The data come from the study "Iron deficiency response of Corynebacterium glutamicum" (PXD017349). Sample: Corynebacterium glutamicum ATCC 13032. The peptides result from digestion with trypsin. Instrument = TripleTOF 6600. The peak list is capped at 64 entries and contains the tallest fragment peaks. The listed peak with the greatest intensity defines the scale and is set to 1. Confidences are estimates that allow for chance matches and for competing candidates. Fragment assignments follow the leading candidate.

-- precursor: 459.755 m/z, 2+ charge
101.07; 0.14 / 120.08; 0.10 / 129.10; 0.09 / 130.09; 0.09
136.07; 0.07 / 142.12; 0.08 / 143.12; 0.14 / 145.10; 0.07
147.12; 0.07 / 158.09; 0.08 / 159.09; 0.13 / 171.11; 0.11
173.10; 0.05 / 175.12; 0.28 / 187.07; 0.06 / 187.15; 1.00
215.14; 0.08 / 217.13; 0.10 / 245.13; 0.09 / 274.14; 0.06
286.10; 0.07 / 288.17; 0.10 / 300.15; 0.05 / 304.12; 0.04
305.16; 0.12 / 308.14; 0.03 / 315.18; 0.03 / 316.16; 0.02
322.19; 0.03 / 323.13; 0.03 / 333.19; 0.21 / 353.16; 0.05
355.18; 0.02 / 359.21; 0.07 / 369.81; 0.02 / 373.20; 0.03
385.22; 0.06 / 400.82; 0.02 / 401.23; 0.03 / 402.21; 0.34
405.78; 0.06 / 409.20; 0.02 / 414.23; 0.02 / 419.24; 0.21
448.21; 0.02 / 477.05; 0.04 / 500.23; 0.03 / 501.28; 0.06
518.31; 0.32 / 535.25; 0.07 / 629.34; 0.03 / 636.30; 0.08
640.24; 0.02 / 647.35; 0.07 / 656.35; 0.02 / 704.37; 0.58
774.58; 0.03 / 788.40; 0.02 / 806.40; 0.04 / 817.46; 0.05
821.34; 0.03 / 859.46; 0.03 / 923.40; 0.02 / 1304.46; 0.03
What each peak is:
120.08	imm(F)
175.12	y1+
187.07	internal GE
187.15	a2+
215.14	b2+
217.13	internal PF-CO
245.13	internal PF
300.15	internal LGE
305.16	y2-NH3+
315.18	y5-H2O++
322.19	y2+
401.23	y3-H2O+
402.21	y3-NH3+
419.24	y3+
501.28	y4-NH3+
518.31	y4+
629.34	y5-H2O+
647.35	y5+
704.37	y6+
817.46	y7+
Proposed sequence: TLGEVPFR
Certainty: 0.99
PTMs: none
Backbone bonds with an ion: 7 of 7
Protein: AMP nucleosidase (amn, Q8NU52)
Protein positions: 465-472
Protein's organism: Corynebacterium glutamicum
Neutral mass: 917.495 Da
Order not shown by the fragments: none